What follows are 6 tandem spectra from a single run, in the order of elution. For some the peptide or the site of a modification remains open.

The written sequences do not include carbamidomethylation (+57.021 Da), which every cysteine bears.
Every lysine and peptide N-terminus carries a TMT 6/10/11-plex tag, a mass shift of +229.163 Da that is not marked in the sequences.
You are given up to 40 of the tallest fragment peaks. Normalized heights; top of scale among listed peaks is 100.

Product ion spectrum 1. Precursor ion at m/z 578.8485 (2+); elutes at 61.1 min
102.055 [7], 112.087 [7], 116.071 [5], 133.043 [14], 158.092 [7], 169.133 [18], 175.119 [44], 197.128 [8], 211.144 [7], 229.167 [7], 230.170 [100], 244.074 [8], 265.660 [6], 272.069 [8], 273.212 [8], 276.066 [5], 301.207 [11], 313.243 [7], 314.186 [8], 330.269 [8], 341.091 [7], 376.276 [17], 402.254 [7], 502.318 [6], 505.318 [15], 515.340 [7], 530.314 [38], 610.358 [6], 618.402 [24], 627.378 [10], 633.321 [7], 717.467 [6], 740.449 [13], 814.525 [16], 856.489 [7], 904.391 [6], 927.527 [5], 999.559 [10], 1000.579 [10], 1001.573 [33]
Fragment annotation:
y1 175.119
y7 856.489
b1 301.207
b2 402.254
b3 530.314
b5 740.449
y1-NH3 158.092
y5-NH3 610.358
a1 273.212
a3 502.318
immonium E 102.055
immonium R-NH3 112.087
whole tag 230.170
Putative IDs:
* ATQPLLER (99%)
Chemical formula: C48[13C]4H90N13[15N]O15
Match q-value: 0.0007
Precursor neutral mass: 1155.682 Da
Residues the ladder does not order: P4-L5, L6-E7

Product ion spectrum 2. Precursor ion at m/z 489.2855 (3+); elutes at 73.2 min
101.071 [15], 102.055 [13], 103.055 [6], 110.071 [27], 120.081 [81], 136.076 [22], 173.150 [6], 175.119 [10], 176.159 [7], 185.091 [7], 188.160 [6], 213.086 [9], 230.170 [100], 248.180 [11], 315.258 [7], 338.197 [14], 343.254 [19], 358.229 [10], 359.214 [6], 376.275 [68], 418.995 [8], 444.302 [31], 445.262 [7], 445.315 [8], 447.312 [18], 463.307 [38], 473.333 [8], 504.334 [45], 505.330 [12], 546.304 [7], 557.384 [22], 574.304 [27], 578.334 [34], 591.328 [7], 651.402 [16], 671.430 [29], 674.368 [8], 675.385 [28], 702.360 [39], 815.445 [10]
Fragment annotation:
y1 376.275
y2 447.312
y3 504.334
y4 651.402
b1 358.229
b2 445.262
b3 574.304
b4 702.360
b5 815.445
a3 546.304
a4 674.368
immonium Q 101.071
immonium E 102.055
immonium F 120.081
whole tag 230.170
Putative IDs:
* QSEQLFGAK (99%)
Chemical formula: C60[13C]8H110N14[15N]2O19
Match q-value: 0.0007
Precursor neutral mass: 1464.835 Da
Residues the ladder does not order: none

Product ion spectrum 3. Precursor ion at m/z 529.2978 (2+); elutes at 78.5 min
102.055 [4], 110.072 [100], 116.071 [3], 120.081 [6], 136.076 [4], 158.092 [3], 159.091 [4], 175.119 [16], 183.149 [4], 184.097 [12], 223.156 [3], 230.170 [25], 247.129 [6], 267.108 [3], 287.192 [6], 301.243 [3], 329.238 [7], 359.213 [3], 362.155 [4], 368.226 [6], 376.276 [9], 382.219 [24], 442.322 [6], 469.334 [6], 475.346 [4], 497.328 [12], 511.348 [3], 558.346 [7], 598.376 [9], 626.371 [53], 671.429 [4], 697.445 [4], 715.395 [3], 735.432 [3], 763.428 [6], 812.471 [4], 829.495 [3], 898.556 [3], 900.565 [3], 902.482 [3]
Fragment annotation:
b1 287.192
b3 497.328
b4 626.371
b5 763.428
b5^2+ 382.219
a3 469.334
a4 598.376
a5 735.432
internal EH 267.108
immonium E 102.055
immonium H 110.072
immonium Y 136.076
whole tag 230.170
Putative IDs:
* GPLEHLY (60%)
Precursor neutral mass: 1056.581 Da

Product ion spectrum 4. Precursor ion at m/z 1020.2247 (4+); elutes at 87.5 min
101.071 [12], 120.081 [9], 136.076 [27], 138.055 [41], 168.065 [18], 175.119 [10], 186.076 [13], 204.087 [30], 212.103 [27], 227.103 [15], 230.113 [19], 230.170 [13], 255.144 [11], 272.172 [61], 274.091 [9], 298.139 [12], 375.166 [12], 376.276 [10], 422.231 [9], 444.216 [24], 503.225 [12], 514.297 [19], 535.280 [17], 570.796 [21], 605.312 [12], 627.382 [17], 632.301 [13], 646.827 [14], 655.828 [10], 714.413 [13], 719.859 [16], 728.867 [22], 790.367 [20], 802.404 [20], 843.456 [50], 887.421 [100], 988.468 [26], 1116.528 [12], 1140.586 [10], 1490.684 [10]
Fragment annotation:
y1 175.119
y2 272.172
y6 632.301
y8 790.367
y9 887.421
y9^2+ 444.216
y10 988.468
y11 1116.528
y14 1490.684
b2 514.297
b3 627.382
b4 714.413
b5 843.456
b5^2+ 422.231
b7^2+ 535.280
b8 1140.586
b8^2+ 570.796
b11^2+ 728.867
b12^2+ 802.404
y2-NH3 255.144
b9-H2O^2+ 605.312
b10-H2O^2+ 655.828
b11-H2O^2+ 719.859
internal PN 212.103
internal EP 227.103
internal TQ 230.113
internal PEA 298.139
internal PNY 375.166
internal PNYQ 503.225
immonium Q 101.071
immonium F 120.081
immonium Y 136.076
whole tag 230.170
Putative IDs:
* FHLSEPEASTQFM(+15.99)TQNYQDSPNYQTPGTGSSEPR as its M+1 isotope (80%)
* FHLSEPEASTQFM(+15.99)TQN(+0.98)YQDSPNYQTPGTGSSEPR (5%)
Precursor neutral mass: 4076.870 Da (M+1 peak)

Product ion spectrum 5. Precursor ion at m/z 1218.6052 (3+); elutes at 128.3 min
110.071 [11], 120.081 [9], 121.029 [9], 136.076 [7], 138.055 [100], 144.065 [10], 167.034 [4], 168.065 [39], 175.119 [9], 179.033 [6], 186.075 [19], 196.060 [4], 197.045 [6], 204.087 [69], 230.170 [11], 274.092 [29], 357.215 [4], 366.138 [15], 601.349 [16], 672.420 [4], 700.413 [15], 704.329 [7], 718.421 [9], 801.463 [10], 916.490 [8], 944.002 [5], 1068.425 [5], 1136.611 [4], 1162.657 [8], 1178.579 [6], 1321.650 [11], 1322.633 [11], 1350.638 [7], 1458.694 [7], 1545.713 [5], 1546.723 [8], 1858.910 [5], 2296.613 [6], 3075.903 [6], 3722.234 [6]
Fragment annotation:
y1 175.119
y6 718.421
y12 1321.650
y13 1458.694
b5 601.349
b6 700.413
b7 801.463
b8 916.490
b10 1178.579
b12 1350.638
a6 672.420
a12 1322.633
immonium H 110.071
immonium F 120.081
whole tag 230.170
Putative IDs:
* GTGGVVTDFDGDGMLDLILSHGESMAQPLSVFR as its M+3 isotope (45%)
* GTGGVVTDFDGDGMLDLILSHGESMAQ(+0.98)PLSVFR as its M+2 isotope (45%)
Species: Canis lupus
Precursor neutral mass: 3652.794 Da (M+3 peak)

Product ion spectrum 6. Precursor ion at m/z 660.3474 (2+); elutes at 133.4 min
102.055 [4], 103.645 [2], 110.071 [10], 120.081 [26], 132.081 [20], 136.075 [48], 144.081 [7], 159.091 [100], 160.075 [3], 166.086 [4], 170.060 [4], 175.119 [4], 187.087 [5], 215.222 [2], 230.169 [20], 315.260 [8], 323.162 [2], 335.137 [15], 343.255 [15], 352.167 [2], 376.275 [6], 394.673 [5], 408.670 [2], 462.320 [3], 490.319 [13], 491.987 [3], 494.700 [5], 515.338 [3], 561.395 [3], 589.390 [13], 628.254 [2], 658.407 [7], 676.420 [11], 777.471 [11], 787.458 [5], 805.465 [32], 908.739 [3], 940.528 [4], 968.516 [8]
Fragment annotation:
y1 166.086
y2 352.167
b1 343.255
b2 490.319
b3 589.390
b4 676.420
b5 805.465
b6 968.516
b4-H2O 658.407
b5-H2O 787.458
a1 315.260
a2 462.320
a3 561.395
a5 777.471
a6 940.528
immonium E 102.055
immonium F 120.081
immonium Y 136.075
immonium W 159.091
whole tag 230.169
Putative IDs:
* IFVSEYWF (99%)
Chemical formula: C65[13C]4H91N10[15N]O15
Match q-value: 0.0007
Species: Canis lupus
Precursor neutral mass: 1318.680 Da
Residues the ladder does not order: none

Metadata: Source species: Canis lupus familiaris. The digestion used trypsin. Which instrument? Q Exactive Plus.